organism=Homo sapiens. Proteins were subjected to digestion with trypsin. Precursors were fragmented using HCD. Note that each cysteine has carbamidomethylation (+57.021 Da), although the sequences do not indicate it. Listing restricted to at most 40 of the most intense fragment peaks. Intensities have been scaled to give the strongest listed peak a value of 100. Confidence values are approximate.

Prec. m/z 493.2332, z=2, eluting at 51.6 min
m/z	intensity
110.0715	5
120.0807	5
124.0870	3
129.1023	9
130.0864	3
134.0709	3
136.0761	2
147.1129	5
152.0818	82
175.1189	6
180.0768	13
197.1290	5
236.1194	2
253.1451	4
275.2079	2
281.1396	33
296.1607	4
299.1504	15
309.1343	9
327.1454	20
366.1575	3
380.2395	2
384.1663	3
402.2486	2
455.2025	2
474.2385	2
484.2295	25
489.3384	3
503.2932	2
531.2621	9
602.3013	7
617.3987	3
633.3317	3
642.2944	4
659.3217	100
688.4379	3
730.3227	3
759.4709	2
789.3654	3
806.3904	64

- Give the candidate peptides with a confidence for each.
  [+42.0106]-HFGAGGNQR
Confidence: firm
Lower-ranked matches: none

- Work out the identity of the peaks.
  y1 at 175.1189 | y4 at 474.2385 | y5 at 531.2621 | y6 at 602.3013 | y7 at 659.3217 | y8 at 806.3904 | b1 at 180.0768 | b2 at 327.1454 | b3 at 384.1663 | b4 at 455.2025 | y7-NH3 at 642.2944 | y8-NH3 at 789.3654 | b2-H2O at 309.1343 | b3-H2O at 366.1575 | a1 at 152.0818 | a2 at 299.1504 | p-H2O^2+ at 484.2295 | Imm-H at 110.0715 | Imm-F at 120.0807

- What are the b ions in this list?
  b1, b2, b3 and b4.

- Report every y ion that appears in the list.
  y1, y4, y5, y6, y7 and y8.

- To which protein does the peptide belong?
  Vacuolar protein sorting-associated protein 35 (VPS35, Q96QK1), residues 516 to 524.

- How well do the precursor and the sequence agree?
  The calculated value is m/z 493.2336, and the resulting error is -0.7 ppm.